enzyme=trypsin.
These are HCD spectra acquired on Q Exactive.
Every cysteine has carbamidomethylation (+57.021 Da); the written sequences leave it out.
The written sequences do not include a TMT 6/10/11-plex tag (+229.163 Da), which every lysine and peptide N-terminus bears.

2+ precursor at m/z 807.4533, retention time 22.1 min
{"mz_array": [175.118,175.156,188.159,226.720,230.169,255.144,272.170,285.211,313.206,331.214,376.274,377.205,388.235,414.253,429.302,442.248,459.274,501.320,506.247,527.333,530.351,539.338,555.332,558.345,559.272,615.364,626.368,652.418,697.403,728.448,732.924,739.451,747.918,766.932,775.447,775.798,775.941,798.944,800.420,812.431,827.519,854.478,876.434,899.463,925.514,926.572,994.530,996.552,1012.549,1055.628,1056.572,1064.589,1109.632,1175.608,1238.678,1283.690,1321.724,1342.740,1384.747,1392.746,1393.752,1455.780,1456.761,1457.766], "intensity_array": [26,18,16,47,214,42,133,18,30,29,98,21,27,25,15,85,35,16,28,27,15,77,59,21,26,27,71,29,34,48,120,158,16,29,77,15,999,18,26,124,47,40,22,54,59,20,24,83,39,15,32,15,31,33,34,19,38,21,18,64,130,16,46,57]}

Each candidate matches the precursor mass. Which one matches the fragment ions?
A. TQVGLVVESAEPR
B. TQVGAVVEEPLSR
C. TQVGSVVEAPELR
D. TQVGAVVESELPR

Candidate A: TQVGLVVESAEPR. Matched b and y ions per candidate: 14 for A, 7 for B, 7 for C and 9 for D.

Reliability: almost certain, 99%
Peak identities: 175.118 = y1, 272.170 = y2, 559.272 = y5, 1056.572 = y10, 1283.690 = y12, 331.214 = b1, 459.274 = b2, 558.345 = b3, 615.364 = b4, 728.448 = b5, 827.519 = b6, 926.572 = b7, 1055.628 = b8, 1342.740 = b11, 255.144 = y2-NH3, 442.248 = b2-NH3, 530.351 = a3, 798.944 = precursor-NH3++, 230.169 = intact tag